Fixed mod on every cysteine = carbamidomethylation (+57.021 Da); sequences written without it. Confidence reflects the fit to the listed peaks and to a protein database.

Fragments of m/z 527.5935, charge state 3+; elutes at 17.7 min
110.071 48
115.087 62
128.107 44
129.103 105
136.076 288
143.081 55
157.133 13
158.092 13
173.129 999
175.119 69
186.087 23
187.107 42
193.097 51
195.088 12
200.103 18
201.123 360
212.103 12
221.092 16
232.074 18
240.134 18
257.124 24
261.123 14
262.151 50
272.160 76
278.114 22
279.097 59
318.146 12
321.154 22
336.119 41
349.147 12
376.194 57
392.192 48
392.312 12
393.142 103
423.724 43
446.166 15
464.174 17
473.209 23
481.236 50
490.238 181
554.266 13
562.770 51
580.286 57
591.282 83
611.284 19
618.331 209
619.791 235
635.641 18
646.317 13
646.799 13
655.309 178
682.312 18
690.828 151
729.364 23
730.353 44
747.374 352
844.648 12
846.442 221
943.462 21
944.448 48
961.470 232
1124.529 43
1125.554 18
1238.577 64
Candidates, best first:
#1 SLAAGGYDVEKNNSR (99%)
Modifications: none; Molecular formula: C65H105N21O25; Monoisotopic mass: 1579.7590 Da; Bond coverage: 13 of 14
Interpreted peaks:
115.09 internal-AA-CO
136.08 imm Y
143.08 internal-AA
158.09 y1-NH3
173.13 a2
175.12 y1
186.09 internal-AGG
193.10 internal-GY-CO
200.10 internal-AAG
201.12 b2
221.09 internal-GY
257.12 internal-AAGG
262.15 y2
272.16 b3
278.11 internal-GGY
279.10 internal-YD
336.12 internal-GYD
376.19 y3
393.14 internal-GGYD
423.72 y7++
473.21 y4-NH3
481.24 y8++
490.24 y4
562.77 y9++
591.28 y10++
611.28 y11-NH3++
618.33 y5
619.79 y11++
646.80 y12-NH3++
655.31 y12++
682.31 y13-NH3++
690.83 y13++
729.36 y6-H2O
730.35 y6-NH3
747.37 y6
846.44 y7
943.46 y8-H2O
944.45 y8-NH3
961.47 y8
1124.53 y9
1238.58 y11

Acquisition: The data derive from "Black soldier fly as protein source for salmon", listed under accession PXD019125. Organism of origin: Salmo salar. The sample: material: skin mucus; time: 7 weeks of feeding. The proteins underwent trypsin digestion. These are HCD spectra acquired on Q Exactive.